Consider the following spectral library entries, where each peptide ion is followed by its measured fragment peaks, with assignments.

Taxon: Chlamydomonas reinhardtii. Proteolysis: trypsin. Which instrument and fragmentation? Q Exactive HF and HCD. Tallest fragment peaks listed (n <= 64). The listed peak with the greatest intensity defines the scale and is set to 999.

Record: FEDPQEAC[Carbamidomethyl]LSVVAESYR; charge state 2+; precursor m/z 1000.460
101.0714 249 imm Q
109.0286 128
110.0715 174
115.0866 196
120.0810 572 imm F
127.0391 233
129.0909 145
129.1021 151
130.0861 131
131.0702 180
136.0758 292 imm Y
145.0497 356
147.1016 999
147.1128 149
159.0912 169
175.1188 486 y1
183.0648 294
198.1229 130 internal-PQ-CO
201.0756 184
215.1388 292
219.0865 194
226.1187 823 internal-PQ
235.0933 155
249.1242 294 a2
255.1215 199
263.0880 511
267.1327 175
277.1182 173 b2
283.1429 165
288.2031 382
291.1434 193
315.2021 136
325.1116 145
338.1826 134 y2
341.1456 192 internal-DPQ
347.1689 217
355.1610 497 internal-PQE
376.1728 280
392.1435 165 b3
425.2143 372 y3
426.1966 223 internal-PQEA
437.2021 204
470.1871 153 internal-EDPQ
477.2210 271
554.2551 220 y4
625.2912 527 y5
724.3635 448 y6
796.3759 140 y14-NH3^2
805.3808 318
823.4278 230 y7
910.4597 840 y8
917.9261 145 y16-H2O^2
968.4954 185
968.9953 250
1023.5508 339 y9
1024.5348 137
1076.5450 126
1088.5828 139
1183.5763 825 y10
1254.6160 678 y11
1256.6040 139
1383.6544 476 y12
1384.6853 341
1608.7448 142
ID confidence: 0.99

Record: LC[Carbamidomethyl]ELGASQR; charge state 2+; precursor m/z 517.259
101.0714 71 imm Q
102.0554 124 imm E
104.0531 64
110.0717 339
112.0872 62 imm R-NH3
120.0811 94
127.0865 45
129.1023 255
130.0862 72
131.1180 844
133.0430 138 imm C(cam)
133.0603 62
136.0756 73
143.1176 43 internal-LG-CO
145.0970 87
147.1013 150
147.1129 123
157.1337 204
158.0924 84 y1-NH3
159.0916 47
159.1128 231
171.1130 64 internal-LG
173.0922 62
175.1190 433 y1
183.1127 173
187.1074 90
187.1439 49
191.0845 71
198.0869 49 internal-SQ-H2O
199.0708 96
204.1348 69
215.1389 44
216.0980 80 internal-SQ
218.1498 63
219.0794 76
244.1652 91
246.1268 197 a2
257.0957 200
260.1965 48
262.0856 125 internal-C[Carbamidomethyl]E-CO
272.1717 54
274.1219 430 b2
286.1497 51 y2-NH3
290.0808 305 internal-C[Carbamidomethyl]E
303.1773 54 y2
312.1551 191
373.1830 62 y3-NH3
390.2088 132 y3
403.1645 261 b3
451.7109 50 y8-H2O^2
461.2489 97 y4
500.2545 44 y5-H2O
501.2473 55
502.2711 52
607.3192 143
615.3608 64
631.3519 713 y6
742.3834 126 y7-H2O
743.3749 74 y7-NH3
746.3966 75
760.3947 999 y7
817.4290 108
898.4536 48
920.4248 240 y8
ID confidence: 0.99

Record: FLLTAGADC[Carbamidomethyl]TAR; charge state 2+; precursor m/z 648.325
101.0713 67
102.0556 62
104.0532 116
110.0716 122
116.0710 66
120.0810 861 imm F
127.0391 96
129.1026 245
130.0864 129
133.0433 77 imm C(cam)
136.0758 574
141.0663 79
141.1023 76
143.1179 84
145.0499 91
145.0971 68 internal-TA-CO
147.1017 346
147.1128 163
149.0815 63
153.0665 68
158.0919 97 y1-NH3
159.0924 104
169.0973 73
169.1335 91
171.0763 65
171.1493 526
173.0922 89 internal-TA
175.1198 402 y1
197.1285 90 internal-LT-H2O
199.1449 315
201.0883 85
211.1444 138
215.1393 131 internal-LT
219.0856 91
224.7101 87
227.1039 63
233.1650 999 a2
235.1446 350
243.1308 82
244.1649 106
261.1594 723 b2
268.1651 121
269.1727 70
282.1834 83
300.1721 85
318.6266 64
362.2083 140
415.2381 105
466.6780 70
507.2331 237 y4
539.3333 157
622.2570 124 y5
693.2934 122 y6
750.3201 410 y7
821.3568 460 y8
822.3440 156
834.3755 323
835.3831 330
922.3984 647 y9
933.4306 116
934.4402 170
1035.4946 293 y10
1097.5138 289
1098.5028 135
ID confidence: 0.99

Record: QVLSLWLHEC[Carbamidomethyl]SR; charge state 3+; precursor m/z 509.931
101.0715 163 a1
109.0287 172
110.0716 639 imm H
120.0813 231
129.1023 154
130.0653 160
136.0759 552
141.1021 133
147.1012 368
147.1124 95
155.0816 107
159.0916 999 imm W
173.1287 421 internal-LS-CO
175.1188 212 y1
182.0815 169
182.1287 528
183.1126 757 internal-LS-H2O
185.1288 147
187.1437 346
200.1390 524 a2
201.1238 300 internal-LS
210.1232 229 b2-H2O
215.1388 138
228.1346 117 b2
240.1342 742
253.1177 198
258.1446 539
272.1235 91
272.1743 196 internal-LW-CO
288.2025 160
297.1552 188
300.1692 153 internal-LW
301.1864 92
321.1785 110
329.1826 153
344.6453 541 y5^2
387.2010 121 internal-SLW
401.1861 301 y6^2
410.2392 93 b4-H2O
422.1805 273 y3
485.7157 121 y7-NH3^2
494.2249 202 y7^2
503.9228 130 prec-H2O^3
504.2595 157 prec-NH3^3
505.3102 161
515.3298 120
517.2969 127
522.2682 101
523.3251 139 b5-H2O
550.7711 134 y8^2
551.2209 587 y4
593.3030 121
594.2823 199 y9^2
640.3116 135
650.8281 109 y10^2
658.3193 197
688.2854 927 y5
756.4244 303
775.4107 225
801.3717 544 y6
802.3619 220
807.4173 169
987.4377 264 y7
988.4548 100
ID confidence: 0.99